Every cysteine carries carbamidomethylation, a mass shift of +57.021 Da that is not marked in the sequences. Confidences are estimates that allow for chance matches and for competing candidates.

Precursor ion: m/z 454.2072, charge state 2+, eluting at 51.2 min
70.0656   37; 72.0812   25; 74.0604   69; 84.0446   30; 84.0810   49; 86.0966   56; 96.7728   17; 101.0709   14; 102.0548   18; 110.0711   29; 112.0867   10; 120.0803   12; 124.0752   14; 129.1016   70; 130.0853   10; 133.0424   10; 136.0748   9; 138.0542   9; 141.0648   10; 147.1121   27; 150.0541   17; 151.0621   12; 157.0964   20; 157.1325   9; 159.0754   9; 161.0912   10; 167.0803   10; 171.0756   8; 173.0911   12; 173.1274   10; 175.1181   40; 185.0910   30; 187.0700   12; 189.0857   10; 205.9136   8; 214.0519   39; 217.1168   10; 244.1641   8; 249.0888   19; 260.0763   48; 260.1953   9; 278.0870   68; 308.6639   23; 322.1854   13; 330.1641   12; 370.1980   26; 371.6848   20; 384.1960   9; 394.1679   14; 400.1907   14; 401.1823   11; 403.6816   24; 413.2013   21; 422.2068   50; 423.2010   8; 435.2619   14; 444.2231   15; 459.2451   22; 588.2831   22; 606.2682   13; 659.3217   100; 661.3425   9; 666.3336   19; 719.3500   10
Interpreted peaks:
74.0604 a1
84.0446 E-H2O immonium
102.0548 E immonium
110.0711 H immonium
112.0867 R-NH3 immonium
120.0803 F immonium
175.1181 y1
185.0910 b2-CH4SO
249.0888 b2
322.1854 y2
330.1641 y5++
371.6848 y6-CH4SO++
403.6816 y6++
422.2068 parent-CH4SO++
459.2451 y3
588.2831 y4
659.3217 y5
Best hit: TM(ox)AEHFR
Match confidence: near certain
PTMs: oxidation on M2
Calculated monoisotopic mass: 906.4018 Da
Intensity explained: 37%
Bonds covered: 6 of 6
Observed mass: 906.400 Da
Cleavage: one end was not made by the enzyme

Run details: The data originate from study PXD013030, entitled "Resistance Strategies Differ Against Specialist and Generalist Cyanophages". Sample details: organism: Synechococcus; treatment: cyanophage infection. Enzymatic digestion was performed using trypsin. Instrument: Q Exactive (fragmentation by HCD).